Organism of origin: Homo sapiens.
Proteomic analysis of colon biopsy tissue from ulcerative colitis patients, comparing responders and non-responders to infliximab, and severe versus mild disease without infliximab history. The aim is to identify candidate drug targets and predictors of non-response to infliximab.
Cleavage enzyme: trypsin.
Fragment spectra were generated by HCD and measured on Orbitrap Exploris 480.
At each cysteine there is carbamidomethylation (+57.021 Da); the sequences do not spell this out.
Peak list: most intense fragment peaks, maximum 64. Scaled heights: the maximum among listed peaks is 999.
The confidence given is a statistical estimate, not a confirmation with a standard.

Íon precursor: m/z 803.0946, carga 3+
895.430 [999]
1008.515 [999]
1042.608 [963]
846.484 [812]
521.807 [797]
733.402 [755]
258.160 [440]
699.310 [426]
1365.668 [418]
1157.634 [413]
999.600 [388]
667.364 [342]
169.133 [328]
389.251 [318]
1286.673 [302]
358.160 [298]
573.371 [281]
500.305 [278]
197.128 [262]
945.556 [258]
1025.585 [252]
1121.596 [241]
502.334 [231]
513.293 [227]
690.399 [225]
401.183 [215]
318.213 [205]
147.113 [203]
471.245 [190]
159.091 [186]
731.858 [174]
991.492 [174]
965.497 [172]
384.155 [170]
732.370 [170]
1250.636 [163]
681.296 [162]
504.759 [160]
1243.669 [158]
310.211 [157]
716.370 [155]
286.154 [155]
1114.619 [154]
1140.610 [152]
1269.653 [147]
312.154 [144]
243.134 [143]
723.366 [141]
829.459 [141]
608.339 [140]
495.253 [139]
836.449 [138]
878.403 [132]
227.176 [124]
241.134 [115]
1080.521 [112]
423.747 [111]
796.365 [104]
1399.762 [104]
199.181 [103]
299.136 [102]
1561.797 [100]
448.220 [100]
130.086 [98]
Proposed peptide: WVDPNSPVLLEDPVLCALAK[Carbamyl]K, 0.90
Modified residues: carbamylation on K20
Calculated mass: 2406.2617 Da
Precursor mass error: +0.1 ppm
Intensity explained: 84%
Bonds covered: 17 of 20
Stretches of unproven order: W1-V2, P4-S6
Assigned peaks: 895.430 (b8) | 1008.515 (b9) | 1042.608 (y9) | 846.484 (y7) | 521.807 (y9 2+) | 733.402 (y6) | 258.160 (a2) | 699.310 (b6) | 1365.668 (b12) | 1157.634 (y10) | 667.364 (int PVLLED) | 169.133 (int PV-CO) | 389.251 (y3) | 1286.673 (y11) | 358.160 (int LED) | 573.371 (y5) | 197.128 (int PV) | 945.556 (y8) | 1025.585 (y9-NH3) | 1121.596 (b10) | 502.334 (y4) | 513.293 (y9-NH3 2+) | 401.183 (b3) | 318.213 (y2) | 147.113 (y1) | 471.245 (int LLED) | 159.091 (immonium W) | 991.492 (b9-NH3) | 1250.636 (b11) | 681.296 (b6-H2O) | 310.211 (int PVL) | 716.370 (y6-NH3) | 286.154 (b2) | 1140.610 (y10-NH3) | 1269.653 (y11-NH3) | 312.154 (int VDP) | 243.134 (int LE) | 829.459 (y7-NH3) | 608.339 (int PNSPVL) | 495.253 (int PNSPV) | 878.403 (b8-NH3) | 227.176 (int LL) | 423.747 (y7 2+) | 796.365 (b7) | 1399.762 (y12) | 199.181 (int LL-CO) | 299.136 (int PNS) | 1561.797 (b14) | 130.086 (y1-NH3)